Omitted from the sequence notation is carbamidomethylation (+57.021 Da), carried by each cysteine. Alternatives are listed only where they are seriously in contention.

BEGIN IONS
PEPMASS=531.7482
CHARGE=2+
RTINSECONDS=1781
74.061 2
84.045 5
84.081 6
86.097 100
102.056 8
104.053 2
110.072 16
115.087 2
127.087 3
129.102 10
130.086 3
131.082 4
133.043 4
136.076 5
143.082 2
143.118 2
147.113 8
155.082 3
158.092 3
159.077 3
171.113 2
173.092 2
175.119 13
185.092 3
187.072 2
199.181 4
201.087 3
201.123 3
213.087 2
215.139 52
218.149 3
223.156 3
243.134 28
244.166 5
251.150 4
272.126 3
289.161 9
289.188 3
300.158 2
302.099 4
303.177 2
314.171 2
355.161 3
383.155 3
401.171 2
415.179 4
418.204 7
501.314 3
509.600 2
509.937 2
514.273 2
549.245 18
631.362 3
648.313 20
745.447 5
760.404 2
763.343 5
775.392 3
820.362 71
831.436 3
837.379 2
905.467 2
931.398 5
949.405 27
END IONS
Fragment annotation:
imm(E-H2O)	84.045
imm(L/I)	86.097
imm(E)	102.056
imm(M)	104.053
y1-NH3+	158.092
internal EG-CO	159.077
y1+	175.119
internal EG	187.072
a2+	215.139
b2+	243.134
internal GDV	272.126
y3+	289.161
b3+	300.158
internal EGD	302.099
b4+	415.179
y4+	418.204
y5+	549.245
y6+	648.313
y7+	763.343
y8+	820.362
y9-H2O+	931.398
y9+	949.405
Leading candidate: IEGDVMEGGR
How sure: high, 99%
Also possible: none close
Monoisotopic mass: 1061.4812 Da | Protein: Orotate phosphoribosyltransferase (pyrE, A0ABX6ELS4) | Location: 115-124 | Precursor neutral mass: 1061.482 Da | Order not fixed by the main ion series: none

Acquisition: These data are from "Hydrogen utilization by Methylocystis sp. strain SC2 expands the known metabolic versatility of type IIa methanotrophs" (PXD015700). Sample from Methylocystis hydrogenophila. The study tests whether the type IIa methanotroph Methylocystis sp. strain SC2 can use hydrogen together with methane to raise biomass and protein yield. Cultures were grown at different CH4/O2 ratios with or without added H2, and their proteomes were compared by label-free proteomics. Experimental condition: strain: SC2; material: cells. The protease here was trypsin. Instrument for these spectra: Q Exactive.